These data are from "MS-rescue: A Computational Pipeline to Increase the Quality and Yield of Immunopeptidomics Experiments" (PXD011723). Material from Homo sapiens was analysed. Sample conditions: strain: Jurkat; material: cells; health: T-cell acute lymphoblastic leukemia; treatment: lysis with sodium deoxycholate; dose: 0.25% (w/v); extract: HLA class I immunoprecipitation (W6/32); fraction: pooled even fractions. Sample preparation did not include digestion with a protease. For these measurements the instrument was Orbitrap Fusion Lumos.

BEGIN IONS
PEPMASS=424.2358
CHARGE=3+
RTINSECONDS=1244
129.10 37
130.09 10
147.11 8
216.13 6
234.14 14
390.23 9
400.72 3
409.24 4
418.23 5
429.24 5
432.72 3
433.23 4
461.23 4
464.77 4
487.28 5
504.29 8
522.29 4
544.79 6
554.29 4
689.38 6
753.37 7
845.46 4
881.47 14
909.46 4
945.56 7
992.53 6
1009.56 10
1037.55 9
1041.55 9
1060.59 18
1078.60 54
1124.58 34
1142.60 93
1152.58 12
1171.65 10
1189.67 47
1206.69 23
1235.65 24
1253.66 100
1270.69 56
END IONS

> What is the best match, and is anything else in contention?
KTRYM[Oxidation]GKGVSK
Chance of being right: 98%
Also possible: none in contention

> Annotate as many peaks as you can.
y(10) 1142.60; precursor 1270.69; y(10)-CH4SO 1078.60; y(1)-H2O 129.10; b(10) 1124.58; b(10)-CH4SO 1060.59; y(2) 234.14; b(7) 881.47; y(1)-NH3 130.09; a(9) 1009.56; b(9) 1037.55; y(4) 390.23; y(9) 1041.55; y(1) 147.11; b(6) 753.37; b(6)-CH4SO 689.38; y(2)-H2O 216.13; precursor-H2O(3+) 418.23; b(10)-NH3(2+) 554.29; b(8)-NH3(2+) 461.23; b(7)-NH3(2+) 432.72

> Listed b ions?
b6, b7, b9 and b10.

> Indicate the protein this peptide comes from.
Alpha-enolase (ENO1, P06733), residues 54 to 64.

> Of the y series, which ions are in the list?
y1, y2, y4, y9 and y10.

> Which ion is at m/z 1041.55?
The ion at m/z 1041.55 is y(9), corresponding to the last 9 residues (RYMGKGVSK), charge 1+.